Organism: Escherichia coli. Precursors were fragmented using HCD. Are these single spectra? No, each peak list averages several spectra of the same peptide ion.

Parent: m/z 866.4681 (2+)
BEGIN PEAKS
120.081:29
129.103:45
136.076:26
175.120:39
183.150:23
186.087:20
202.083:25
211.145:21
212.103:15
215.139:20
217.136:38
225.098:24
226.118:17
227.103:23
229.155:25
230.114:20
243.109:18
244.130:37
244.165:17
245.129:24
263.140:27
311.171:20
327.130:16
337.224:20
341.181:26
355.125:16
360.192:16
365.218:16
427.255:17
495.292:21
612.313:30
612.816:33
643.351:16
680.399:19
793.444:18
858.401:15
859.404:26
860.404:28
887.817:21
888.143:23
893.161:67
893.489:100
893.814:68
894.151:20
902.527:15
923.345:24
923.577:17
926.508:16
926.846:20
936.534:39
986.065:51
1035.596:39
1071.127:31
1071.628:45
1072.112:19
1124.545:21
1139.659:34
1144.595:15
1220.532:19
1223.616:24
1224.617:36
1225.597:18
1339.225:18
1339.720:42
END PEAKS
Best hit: PAAAIAIWHSAKPENR (high)
PTMs: none
Formula: C78H122N24O21
Theoretical neutral mass: 1730.9216 Da
Backbone bonds with an ion: 4 of 15
From protein: PTS system glucose-specific EIICB component (ptsG, P69786)
Location: 262-277
Taxon: Escherichia coli
Residues the ladder does not order: P1-A4, I5-A6, I7-A11, K12-N15
Annotation:
ion	m/z
y1	175.120
y5	643.351
b4	311.171
b6	495.292